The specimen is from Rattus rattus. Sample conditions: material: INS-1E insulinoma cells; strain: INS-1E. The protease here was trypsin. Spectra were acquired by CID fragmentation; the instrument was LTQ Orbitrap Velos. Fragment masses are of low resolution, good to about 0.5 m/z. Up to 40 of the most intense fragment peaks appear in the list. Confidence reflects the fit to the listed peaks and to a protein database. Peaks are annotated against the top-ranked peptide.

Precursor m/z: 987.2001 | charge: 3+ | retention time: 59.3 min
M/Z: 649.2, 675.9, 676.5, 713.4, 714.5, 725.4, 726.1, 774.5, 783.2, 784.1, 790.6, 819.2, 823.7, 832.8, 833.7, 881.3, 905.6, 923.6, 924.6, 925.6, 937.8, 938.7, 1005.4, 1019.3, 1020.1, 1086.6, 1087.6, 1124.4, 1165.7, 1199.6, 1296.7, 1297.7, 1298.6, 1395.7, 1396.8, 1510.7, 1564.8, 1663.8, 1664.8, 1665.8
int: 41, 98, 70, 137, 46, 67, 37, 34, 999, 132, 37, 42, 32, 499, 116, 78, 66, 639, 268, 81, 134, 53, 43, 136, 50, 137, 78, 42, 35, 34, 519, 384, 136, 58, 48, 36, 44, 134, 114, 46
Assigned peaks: y11^2 649.2 | b9^2 675.9 | y6 713.4 | y6 iso1 714.5 | b10^2 725.4 | b11^2 783.2 | b4 790.6 | b12-H2O^2 823.7 | b12^2 832.8 | b13^2 881.3 | y8 923.6 | y8 iso1 924.6 | b14^2 937.8 | b15^2 or y18-H2O^2 1019.3 | y9 1086.6 | y9 iso1 1087.6 | b17^2 1124.4 | b7 1165.7 | y10 1199.6 | y11 1296.7 | y11 iso1 1297.7 | y12 1395.7 | y12 iso1 1396.8 | y13 1510.7 | b11 1564.8 | b12 1663.8 | b12 iso1 1664.8
Best hit: [+304.2054]-LTRDDFLGQVDVPLYPLPTENPR
Assignment confidence: 99%
Elemental formula: C127[13C]7H211N34[15N]O40 | Monoisotopic mass: 2958.5758 Da | Intensity explained: 84% | Bonds covered: 10 of 22 | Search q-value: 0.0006 | Precursor neutral mass: 2958.578 Da | Order not shown by the fragments: L1-D4, D5-L7, G8-Q9, P16-L17, P18-R23